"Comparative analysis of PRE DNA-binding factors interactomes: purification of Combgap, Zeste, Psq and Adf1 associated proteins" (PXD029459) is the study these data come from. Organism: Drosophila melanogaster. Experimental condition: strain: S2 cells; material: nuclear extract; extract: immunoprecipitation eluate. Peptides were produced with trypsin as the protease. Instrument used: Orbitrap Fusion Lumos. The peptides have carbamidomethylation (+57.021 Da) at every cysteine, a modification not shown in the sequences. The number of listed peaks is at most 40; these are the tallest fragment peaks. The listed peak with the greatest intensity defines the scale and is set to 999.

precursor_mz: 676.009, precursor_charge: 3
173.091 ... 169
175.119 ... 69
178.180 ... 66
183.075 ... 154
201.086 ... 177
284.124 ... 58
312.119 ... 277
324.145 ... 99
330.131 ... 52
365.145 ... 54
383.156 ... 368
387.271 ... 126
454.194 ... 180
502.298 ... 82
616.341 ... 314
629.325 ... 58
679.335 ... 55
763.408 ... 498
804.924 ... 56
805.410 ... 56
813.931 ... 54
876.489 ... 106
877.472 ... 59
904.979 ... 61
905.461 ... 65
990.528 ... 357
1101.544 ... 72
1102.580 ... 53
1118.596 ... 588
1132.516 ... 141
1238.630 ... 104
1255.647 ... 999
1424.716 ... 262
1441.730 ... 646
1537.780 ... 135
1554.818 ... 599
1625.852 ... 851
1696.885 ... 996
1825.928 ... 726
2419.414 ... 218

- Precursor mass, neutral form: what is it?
  2025.005 Da, calculated as (m/z − 1.00728) × 3.

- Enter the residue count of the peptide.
  Residue count: 17.

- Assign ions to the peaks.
  y1+ +R 175.119
y3+ +LV 387.271
y4+ +D 502.298
y5+ +N 616.341
y6+ +F 763.408
y7+ +L 876.489
y8+ +N 990.528
y9+ +Q 1118.596
y10+ +H 1255.647
y11+ +W 1441.730
y12+ +L 1554.818
y13+ +A 1625.852
y14+ +A 1696.885
y15+ +E 1825.928
b2+ +EA 201.086
b3+ +E 330.131
y10-NH3+ 1238.630
y11-NH3+ 1424.716
y12-NH3+ 1537.780
y13-NH3++ 804.924
b2-H2O+ 183.075
b3-H2O+ 312.119
b4-H2O+ 383.156
b5-H2O+ 454.194
b10-H2O+ 1132.516
a2+ 173.091
int WH 324.145

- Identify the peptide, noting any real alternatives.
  {"EAEAALWHQNLFNDLVR": 0.99}

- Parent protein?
  Pyruvate kinase (Pyk, O62619), residues 387 to 403.

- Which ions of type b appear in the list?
  b2 and b3.

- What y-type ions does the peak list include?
  y1, y3, y4, y5, y6, y7, y8, y9, y10, y11, y12, y13, y14 and y15.

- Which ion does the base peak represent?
  The peak at m/z 1255.647 comes from y10+, that is, the last 10 residues (HQNLFNDLVR), charge 1+.